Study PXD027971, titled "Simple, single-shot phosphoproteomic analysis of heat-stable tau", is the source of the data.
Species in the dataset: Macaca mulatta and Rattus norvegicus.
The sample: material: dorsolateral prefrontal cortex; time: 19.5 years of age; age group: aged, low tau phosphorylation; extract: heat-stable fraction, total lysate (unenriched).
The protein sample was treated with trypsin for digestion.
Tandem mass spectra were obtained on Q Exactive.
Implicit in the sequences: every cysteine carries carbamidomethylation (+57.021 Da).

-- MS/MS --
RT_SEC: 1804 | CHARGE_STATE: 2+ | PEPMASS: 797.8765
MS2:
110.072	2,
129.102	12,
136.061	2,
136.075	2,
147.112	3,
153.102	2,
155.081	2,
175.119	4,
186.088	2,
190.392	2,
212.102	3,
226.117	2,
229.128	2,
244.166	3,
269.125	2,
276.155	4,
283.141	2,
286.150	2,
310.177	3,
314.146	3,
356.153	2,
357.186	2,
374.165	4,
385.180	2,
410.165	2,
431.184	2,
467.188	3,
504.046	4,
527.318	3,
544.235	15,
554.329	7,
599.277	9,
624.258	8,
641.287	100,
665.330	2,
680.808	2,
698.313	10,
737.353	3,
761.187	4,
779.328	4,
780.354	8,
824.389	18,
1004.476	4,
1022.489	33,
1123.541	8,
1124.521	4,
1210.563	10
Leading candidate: GAAGGASTPTPQHGEEK - 99%
Chemical formula: C65H103N21O26
Calculated mass: 1593.7383 Da
Error: +0.1 ppm
Explained intensity: 34%
Bond coverage: 8 of 16
Measured neutral mass: 1593.738 Da
Fragment annotation: y1 (147.112) | y2 (276.155) | y5 (599.277) | y7 (824.389) | y9 (1022.489) | y10 (1123.541) | y11 (1210.563) | b5 (314.146) | b6 (385.180) | y1-H2O (129.102) | y9-H2O (1004.476) | a5 (286.150) | a6 (357.186) | AGG internal (186.088) | imm H (110.072)